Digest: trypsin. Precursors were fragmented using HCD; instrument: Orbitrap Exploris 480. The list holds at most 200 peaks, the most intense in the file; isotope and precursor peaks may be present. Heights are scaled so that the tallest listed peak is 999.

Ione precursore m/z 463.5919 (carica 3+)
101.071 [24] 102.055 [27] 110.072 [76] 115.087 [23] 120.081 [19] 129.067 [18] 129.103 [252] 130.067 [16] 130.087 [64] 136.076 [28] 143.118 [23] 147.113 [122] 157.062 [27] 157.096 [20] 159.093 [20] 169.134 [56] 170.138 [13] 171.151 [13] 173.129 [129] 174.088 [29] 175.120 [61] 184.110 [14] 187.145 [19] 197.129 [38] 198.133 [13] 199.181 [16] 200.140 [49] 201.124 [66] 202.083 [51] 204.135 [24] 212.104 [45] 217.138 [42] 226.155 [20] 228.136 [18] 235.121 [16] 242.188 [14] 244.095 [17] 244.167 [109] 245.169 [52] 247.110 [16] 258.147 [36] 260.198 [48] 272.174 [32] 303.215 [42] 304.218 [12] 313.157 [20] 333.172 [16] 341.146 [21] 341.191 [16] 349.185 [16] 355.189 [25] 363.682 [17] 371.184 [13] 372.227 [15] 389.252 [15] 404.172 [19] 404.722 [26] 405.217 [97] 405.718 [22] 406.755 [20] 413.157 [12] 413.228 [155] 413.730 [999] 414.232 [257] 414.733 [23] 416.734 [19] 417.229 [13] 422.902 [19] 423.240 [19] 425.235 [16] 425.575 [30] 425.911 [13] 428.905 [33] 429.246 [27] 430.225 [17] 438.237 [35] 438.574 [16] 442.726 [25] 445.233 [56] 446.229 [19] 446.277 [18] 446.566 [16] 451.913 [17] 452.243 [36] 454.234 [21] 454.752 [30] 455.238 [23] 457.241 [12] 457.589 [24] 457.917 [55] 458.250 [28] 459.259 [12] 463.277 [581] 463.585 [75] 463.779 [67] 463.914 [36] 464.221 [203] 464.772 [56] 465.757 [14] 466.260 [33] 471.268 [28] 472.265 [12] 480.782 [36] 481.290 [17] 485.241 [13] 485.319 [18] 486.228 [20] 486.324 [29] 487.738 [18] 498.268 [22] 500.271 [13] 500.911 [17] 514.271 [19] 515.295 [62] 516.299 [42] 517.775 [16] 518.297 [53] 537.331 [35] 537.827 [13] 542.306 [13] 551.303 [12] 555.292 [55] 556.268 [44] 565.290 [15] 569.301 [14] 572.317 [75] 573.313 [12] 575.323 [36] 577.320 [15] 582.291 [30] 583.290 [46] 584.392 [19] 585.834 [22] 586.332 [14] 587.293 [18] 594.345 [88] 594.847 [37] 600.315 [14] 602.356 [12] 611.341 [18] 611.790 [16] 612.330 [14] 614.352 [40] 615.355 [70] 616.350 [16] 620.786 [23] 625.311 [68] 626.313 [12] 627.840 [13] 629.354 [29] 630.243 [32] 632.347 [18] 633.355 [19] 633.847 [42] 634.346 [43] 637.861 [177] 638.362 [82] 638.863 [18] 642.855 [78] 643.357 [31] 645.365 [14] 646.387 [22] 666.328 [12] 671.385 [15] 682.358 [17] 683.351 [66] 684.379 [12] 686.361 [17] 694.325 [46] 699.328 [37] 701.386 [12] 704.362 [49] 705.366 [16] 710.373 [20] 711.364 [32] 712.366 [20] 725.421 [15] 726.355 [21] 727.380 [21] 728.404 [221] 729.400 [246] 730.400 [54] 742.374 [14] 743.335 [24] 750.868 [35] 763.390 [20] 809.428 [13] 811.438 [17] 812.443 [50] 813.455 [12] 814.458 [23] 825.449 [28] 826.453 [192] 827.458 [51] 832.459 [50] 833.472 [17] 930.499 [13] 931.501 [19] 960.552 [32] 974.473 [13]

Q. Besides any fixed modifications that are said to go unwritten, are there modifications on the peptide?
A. The answer is no.

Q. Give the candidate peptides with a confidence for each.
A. NSNIKKEEWIK, probability 0.99

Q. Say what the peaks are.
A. 102.055: imm. E | 129.103: y1-18 | 130.087: y1-17 | 147.113: y1 | 159.093: imm. W | 174.088: a2 | 202.083: b2 | 242.188: y2-18 | 260.198: y2 | 416.734: y6^2 | 425.575: y10^3 | 425.911: y10^3 13C | 429.246: y3-17 | 446.277: y3 | 457.589: precursor-18^3 | 457.917: precursor-17^3 | 458.250: precursor-17^3 13C | 472.265: y7-17^2 | 480.782: y7^2 | 565.290: b9^2 | 575.323: y4 | 585.834: y9-17^2 | 586.332: y9-17^2 13C | 594.345: y9^2 | 594.847: y9^2 13C | 629.354: y10-17^2 | 637.861: y10^2 | 638.362: y10^2 13C | 638.863: y10^2 13C2 | 686.361: y5-18 | 704.362: y5 | 705.366: y5 13C | 832.459: y6 | 960.552: y7
Likely interfering peptide: SPGIIFEHDSGKTHSSR (4+, m/z 464.49): 175.120: y1 | 349.185: y3 | 587.293: y5 | 615.355: b6 | 974.473: y9